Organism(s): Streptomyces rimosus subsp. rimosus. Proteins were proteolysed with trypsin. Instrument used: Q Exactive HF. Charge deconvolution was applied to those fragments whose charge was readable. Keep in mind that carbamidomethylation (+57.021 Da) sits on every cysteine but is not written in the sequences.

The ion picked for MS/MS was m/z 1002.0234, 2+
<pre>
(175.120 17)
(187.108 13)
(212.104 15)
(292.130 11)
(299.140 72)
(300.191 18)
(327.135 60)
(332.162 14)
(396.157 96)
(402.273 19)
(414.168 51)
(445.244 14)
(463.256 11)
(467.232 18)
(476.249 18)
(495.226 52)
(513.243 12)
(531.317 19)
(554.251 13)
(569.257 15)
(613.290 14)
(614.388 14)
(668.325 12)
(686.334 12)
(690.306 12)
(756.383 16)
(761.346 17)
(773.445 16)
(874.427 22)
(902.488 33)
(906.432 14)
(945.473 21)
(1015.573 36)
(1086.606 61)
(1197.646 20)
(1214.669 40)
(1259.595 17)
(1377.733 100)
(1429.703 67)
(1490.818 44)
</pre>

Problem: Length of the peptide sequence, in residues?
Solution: The peptide has 17 residues.

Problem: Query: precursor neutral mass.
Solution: Multiplying (m/z − 1.00728) by 2 gives a neutral mass of 2002.032 Da.

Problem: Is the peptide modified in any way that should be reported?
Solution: The answer is no.

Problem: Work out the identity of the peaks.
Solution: 402.273 y4, 531.317 y5, 773.445 y7, 902.488 y8, 1015.573 y9, 1086.606 y10, 1214.669 y11, 1377.733 y12, 1490.818 y13, 327.135 b2, 414.168 b3, 1197.646 y11-17, 396.157 b3-18, 495.226 b4-18, 299.140 a2, 187.108 int SV, 292.130 int YQ, 300.191 int SVI, 463.256 int YSVI

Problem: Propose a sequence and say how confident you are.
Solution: YYSVIYQAIEEIEAALK
Reliability: 99%

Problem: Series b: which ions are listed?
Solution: b2 and b3.

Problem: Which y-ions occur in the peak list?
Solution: y4, y5, y7, y8, y9, y10, y11, y12 and y13.

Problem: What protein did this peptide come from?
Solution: Translation initiation factor IF-2 (infB, A0ABY3YYQ4), residues 895 to 911.